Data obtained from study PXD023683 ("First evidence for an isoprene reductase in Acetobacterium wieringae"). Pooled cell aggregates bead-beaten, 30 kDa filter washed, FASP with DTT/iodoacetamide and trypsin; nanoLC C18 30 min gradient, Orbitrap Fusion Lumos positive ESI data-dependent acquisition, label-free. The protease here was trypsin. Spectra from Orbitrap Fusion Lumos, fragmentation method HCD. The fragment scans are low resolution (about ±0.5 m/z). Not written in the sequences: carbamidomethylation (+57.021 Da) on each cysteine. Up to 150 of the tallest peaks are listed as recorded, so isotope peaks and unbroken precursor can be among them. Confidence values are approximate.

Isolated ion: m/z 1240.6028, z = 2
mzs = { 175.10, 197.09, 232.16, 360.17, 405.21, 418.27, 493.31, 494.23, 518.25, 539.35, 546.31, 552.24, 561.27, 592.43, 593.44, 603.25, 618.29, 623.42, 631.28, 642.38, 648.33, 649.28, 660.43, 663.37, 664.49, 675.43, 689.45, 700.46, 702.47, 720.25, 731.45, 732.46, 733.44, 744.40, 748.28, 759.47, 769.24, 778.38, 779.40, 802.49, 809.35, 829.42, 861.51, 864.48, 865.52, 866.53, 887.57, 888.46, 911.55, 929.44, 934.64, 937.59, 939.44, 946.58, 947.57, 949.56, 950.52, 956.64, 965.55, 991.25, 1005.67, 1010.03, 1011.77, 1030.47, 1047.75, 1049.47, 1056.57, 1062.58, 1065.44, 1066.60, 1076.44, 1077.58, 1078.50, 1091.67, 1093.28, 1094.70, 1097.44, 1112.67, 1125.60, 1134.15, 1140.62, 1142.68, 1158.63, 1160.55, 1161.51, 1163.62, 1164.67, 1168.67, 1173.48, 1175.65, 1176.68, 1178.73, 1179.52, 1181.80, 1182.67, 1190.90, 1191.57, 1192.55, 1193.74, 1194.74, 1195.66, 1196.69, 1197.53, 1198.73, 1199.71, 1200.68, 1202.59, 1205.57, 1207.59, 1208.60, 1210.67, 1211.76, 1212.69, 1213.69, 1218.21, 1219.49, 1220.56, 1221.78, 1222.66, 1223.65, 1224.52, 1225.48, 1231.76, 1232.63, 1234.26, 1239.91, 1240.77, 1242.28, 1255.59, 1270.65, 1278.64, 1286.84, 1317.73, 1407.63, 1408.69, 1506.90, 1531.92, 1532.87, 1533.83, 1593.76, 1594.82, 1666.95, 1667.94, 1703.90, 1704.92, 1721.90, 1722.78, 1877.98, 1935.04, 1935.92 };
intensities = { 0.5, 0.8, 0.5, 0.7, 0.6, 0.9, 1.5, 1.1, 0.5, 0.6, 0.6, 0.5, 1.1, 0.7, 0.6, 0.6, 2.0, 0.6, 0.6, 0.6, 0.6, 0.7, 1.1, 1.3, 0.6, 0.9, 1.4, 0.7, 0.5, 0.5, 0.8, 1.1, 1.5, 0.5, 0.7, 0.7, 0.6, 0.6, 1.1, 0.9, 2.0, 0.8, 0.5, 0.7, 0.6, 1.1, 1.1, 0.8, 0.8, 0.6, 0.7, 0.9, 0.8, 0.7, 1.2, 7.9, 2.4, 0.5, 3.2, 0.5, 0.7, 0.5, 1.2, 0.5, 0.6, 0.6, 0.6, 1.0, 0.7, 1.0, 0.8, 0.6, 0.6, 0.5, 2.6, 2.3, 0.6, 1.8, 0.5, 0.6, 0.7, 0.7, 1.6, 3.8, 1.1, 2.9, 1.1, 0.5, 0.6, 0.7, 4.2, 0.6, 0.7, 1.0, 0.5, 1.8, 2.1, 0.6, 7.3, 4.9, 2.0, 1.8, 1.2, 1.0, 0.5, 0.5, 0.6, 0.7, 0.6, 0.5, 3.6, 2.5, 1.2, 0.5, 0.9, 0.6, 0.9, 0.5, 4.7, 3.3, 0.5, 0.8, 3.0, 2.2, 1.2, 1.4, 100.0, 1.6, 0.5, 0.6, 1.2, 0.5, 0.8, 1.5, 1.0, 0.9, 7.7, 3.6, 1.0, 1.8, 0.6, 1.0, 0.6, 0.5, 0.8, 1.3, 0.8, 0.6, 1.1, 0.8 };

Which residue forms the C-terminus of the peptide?
R, arginine.

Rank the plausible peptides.
VPVYSGGVQSVEDTGGSGEKESVGR
Assignment confidence: confident

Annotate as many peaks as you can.
175.10 y1, 197.09 b2, 232.16 y2, 418.27 y4, 518.25 a5, 546.31 b5, 603.25 b6, 642.38 b7-H2O, 660.43 b7, 675.43 y6, 731.45 a8, 759.47 b8, 861.51 y8, 887.57 b9, 888.46 b9 13C, 939.44 y19++, 946.58 a10, 956.64 b10-H2O, 1005.67 y10, 1011.77 y21++, 1056.57 b11-NH3, 1062.58 y11, 1093.28 y22++, 1142.68 y23++, 1163.62 y12, 1164.67 y12 13C, 1202.59 b12, 1231.76 precursor-H2O++, 1278.64 y13, 1317.73 b13, 1407.63 y14, 1408.69 y14 13C, 1506.90 y15, 1593.76 y16, 1594.82 y16 13C, 1703.90 y17-H2O, 1721.90 y17, 1722.78 y17 13C, 1877.98 y19, 1935.04 y20, 1935.92 y20 13C

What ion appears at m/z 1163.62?
The ion y12 gives the peak at m/z 1163.62; it corresponds to the last 12 residues (TGGSGEKESVGR), charge 1+.

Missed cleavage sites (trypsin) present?
1 in total, after K20.